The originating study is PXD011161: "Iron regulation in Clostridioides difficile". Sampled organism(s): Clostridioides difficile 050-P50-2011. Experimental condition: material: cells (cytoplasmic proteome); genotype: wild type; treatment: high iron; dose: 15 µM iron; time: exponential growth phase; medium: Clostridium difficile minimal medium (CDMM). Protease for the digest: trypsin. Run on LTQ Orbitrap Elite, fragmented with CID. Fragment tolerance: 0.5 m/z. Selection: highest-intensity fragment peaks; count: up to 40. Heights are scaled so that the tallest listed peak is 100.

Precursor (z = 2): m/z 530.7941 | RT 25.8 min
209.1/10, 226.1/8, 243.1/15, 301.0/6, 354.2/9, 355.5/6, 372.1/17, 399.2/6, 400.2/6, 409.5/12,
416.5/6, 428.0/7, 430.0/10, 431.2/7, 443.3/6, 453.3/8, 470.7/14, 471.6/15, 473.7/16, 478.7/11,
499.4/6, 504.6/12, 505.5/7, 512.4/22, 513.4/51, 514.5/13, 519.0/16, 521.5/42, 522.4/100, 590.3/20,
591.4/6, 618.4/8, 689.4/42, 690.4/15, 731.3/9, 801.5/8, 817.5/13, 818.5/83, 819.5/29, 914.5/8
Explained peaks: {"b2-NH3+": 226.1, "b2+": 243.1, "b3-H2O+": 354.2, "b3+": 372.1, "a4+": 443.3, "b4-H2O+": 453.3, "precursor-H2O++": 521.5, "y5+": 590.3, "y5+ iso1": 591.4, "y6+": 689.4, "y6+ iso1": 690.4, "b7+ or y7-NH3+": 801.5, "y7+": 818.5, "y7+ iso1": 819.5, "b8+": 914.5}
Matches:
1. NKEVAQMIK [99%]
PTMs: none
Formula: C45H81N13O14S
Precursor mass error: -1.0 ppm
Explained intensity: 45%
Bond coverage: 4 of 8
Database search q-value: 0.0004
Neutral mass: 1059.574 Da
Stretches of unproven order: N1-K2, A5-I8